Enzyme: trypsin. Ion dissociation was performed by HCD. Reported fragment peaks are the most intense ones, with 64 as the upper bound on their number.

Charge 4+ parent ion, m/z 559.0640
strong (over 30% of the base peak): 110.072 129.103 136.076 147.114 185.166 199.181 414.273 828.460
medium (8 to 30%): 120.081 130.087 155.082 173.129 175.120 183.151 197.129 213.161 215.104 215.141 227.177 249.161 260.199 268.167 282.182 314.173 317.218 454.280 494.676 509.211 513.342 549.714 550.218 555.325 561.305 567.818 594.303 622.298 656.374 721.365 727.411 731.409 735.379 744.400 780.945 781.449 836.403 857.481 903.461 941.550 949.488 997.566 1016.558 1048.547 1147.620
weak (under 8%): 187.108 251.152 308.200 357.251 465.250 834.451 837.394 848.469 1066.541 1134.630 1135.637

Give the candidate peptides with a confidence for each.
ILENAGHLPLAYITATTHGLK (prob. 99%)

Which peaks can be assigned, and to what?
147.114 is y1; 260.199 is y2; 317.218 is y3; 454.280 is y4; 555.325 is y5; 656.374 is y6; 727.411 is y7; 828.460 is y8; 941.550 is y9; 227.177 is b2; 735.379 is b7; 848.469 is b8; 129.103 is y1-18; 130.087 is y1-17; 199.181 is a2; 282.182 is int. PLA; 110.072 is H immonium; 136.076 is Y immonium
Probable second peptide in the scan: IVDVLHEQNIVPGIK (3+, m/z 558.66): 213.161 is b2; 414.273 is y4; 513.342 is y5; 997.566 is y9; 1048.547 is b9; 1134.630 is y10